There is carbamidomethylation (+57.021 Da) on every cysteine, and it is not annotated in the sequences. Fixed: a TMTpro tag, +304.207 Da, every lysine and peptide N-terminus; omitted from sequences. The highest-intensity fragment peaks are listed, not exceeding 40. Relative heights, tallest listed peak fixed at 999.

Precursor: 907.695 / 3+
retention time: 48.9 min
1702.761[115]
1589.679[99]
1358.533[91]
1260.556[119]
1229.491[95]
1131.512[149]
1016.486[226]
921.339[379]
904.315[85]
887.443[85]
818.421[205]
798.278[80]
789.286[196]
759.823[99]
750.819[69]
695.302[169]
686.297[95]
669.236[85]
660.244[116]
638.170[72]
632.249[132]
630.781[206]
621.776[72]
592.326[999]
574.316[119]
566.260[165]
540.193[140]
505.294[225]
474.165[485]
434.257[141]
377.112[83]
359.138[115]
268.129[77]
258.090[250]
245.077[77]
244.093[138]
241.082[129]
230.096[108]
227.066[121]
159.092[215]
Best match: EASPES(+79.97)EDEEEALPCTDWEN, probability 99%
Formula: C103[13C]7H163N24[15N]2O50PS | Monoisotopic mass: 2720.0645 Da | Species: Homo sapiens | Order not shown by the fragments: P4-E5, S6-D8, E10-L13, P14-N20
Assigned peaks: Imm-W 159.092; internal PC-CO 230.096; y2-H2O 244.093; y2-NH3 245.077; internal PC 258.090; internal PCT 359.138; internal CTD 377.112; b1 434.257; internal PCTD 474.165; b2 505.294; b3-H2O 574.316; b3 592.326; internal PES(+79.97)ED 638.170; internal PCTDW 660.244; internal PCTDWE 789.286; b5 818.421; b6-H3PO4 887.443; y7-NH3 904.315; y7 921.339; b7-H3PO4 1016.486; b8-H3PO4 1131.512; b8 1229.491; b9-H3PO4 1260.556; b9 1358.533; b12-H3PO4 1589.679; b13-H3PO4 1702.761

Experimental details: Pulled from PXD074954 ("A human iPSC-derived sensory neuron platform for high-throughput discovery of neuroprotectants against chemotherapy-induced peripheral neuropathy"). Source organism: Homo sapiens. Experimental condition: run type: fraction series; extract: Fe-NTA phosphopeptide enrichment; fraction: 5. Proteolysis was carried out with trypsin. Instrument: Orbitrap Ascend (fragmentation by HCD).